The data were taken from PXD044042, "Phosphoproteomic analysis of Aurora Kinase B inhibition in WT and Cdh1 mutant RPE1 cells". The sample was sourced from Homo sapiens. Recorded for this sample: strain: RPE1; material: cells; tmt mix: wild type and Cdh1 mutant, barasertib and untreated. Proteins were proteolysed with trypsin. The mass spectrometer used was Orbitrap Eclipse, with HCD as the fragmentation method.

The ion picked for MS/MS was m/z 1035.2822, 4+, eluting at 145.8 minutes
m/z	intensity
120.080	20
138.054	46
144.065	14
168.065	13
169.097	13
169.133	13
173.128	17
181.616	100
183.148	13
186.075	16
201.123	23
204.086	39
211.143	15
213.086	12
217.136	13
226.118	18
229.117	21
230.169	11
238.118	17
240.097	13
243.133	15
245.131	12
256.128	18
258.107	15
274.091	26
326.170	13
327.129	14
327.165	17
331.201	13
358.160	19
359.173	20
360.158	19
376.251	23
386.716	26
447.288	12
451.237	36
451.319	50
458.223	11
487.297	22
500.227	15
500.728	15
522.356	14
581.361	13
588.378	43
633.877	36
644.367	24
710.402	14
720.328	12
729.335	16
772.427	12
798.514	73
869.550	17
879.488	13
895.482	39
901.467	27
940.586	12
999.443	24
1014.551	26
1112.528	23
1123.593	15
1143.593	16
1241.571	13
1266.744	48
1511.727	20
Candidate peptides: {"(tmtpro)-AAS(ph)QQEIEQSIETLNMLMLDLEPASAAAPLHK(tmtpro)": "strong"}
PTMs: a TMTpro tag on the N-terminus, phosphorylation on S3 and a TMTpro tag on K32; Formula: C164[13C]14H296N41[15N]4O60PS2; Mass error: -0.7 ppm; Share of listed intensity explained: 43%; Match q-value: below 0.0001; Source protein: Tensin-1 (TNS1, Q9HBL0); Taxon: Homo sapiens; Order taken from the database: S3-E6, Q9-E22, P23-A26, P29-L30
Peak identities:
120.080	20	?
138.054	46	?
144.065	14	?
168.065	13	?
169.097	13	?
169.133	13	?
173.128	17	?
181.616	100	?
183.148	13	?
186.075	16	?
201.123	23	?
204.086	39	?
211.143	15	?
213.086	12	?
217.136	13	?
226.118	18	?
229.117	21	?
230.169	11	?
238.118	17	internal PAS-H2O
240.097	13	?
243.133	15	?
245.131	12	?
256.128	18	internal PAS
258.107	15	?
274.091	26	?
326.170	13	?
327.129	14	?
327.165	17	internal PASA
331.201	13	?
358.160	19	internal DLE
359.173	20	internal LNM
360.158	19	internal MLD
376.251	23	b1
386.716	26	?
447.288	12	b2
451.237	36	?
451.319	50	y1
458.223	11	internal IEQS
487.297	22	?
500.227	15	?
500.728	15	?
522.356	14	?
581.361	13	?
588.378	43	y2
633.877	36	y10^2
644.367	24	b4-H3PO4
710.402	14	?
720.328	12	?
729.335	16	?
772.427	12	b5-H3PO4
798.514	73	y4
869.550	17	y5
879.488	13	?
895.482	39	?
901.467	27	b6-H3PO4
940.586	12	y6
999.443	24	b6
1014.551	26	b7-H3PO4
1112.528	23	b7
1123.593	15	?
1143.593	16	b8-H3PO4
1241.571	13	b8
1266.744	48	y10
1511.727	20	?